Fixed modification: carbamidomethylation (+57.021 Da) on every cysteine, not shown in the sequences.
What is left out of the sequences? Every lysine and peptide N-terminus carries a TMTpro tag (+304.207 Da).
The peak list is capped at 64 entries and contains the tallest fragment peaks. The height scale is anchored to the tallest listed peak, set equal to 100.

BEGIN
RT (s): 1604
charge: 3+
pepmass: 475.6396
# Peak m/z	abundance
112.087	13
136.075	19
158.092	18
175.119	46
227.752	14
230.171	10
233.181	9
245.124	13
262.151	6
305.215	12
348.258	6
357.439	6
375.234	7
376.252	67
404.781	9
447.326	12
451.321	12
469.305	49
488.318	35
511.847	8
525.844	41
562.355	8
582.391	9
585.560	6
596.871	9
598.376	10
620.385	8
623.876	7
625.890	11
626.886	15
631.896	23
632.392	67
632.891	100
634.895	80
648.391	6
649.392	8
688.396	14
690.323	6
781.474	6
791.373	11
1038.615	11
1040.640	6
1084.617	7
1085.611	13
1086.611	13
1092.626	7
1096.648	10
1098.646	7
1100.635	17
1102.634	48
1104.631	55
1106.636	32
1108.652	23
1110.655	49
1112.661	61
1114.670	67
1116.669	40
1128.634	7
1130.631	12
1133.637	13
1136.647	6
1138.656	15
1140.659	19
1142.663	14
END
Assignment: KAELLSR [99%]
Formula: C51[13C]14H115N13[15N]4O17
Mass error: -2.7 ppm
Share of listed intensity explained: 20%
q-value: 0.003
Taxon: Homo sapiens
Fragment annotation:
m/z 175.119: y1
m/z 262.151: y2
m/z 375.234: y3
m/z 488.318: y4
m/z 688.396: y6
m/z 404.781: b2^2+
m/z 469.305: b3^2+
m/z 525.844: b4^2+
m/z 582.391: b5^2+
m/z 158.092: y1-17
m/z 245.124: y2-17
m/z 112.087: immonium R-17
m/z 305.215: whole tag

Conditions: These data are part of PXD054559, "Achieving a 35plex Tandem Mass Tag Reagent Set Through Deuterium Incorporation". The sample derives from Homo sapiens. Experimental condition: material: cells. Protein cleavage by trypsin. The experiment used HCD for fragmentation.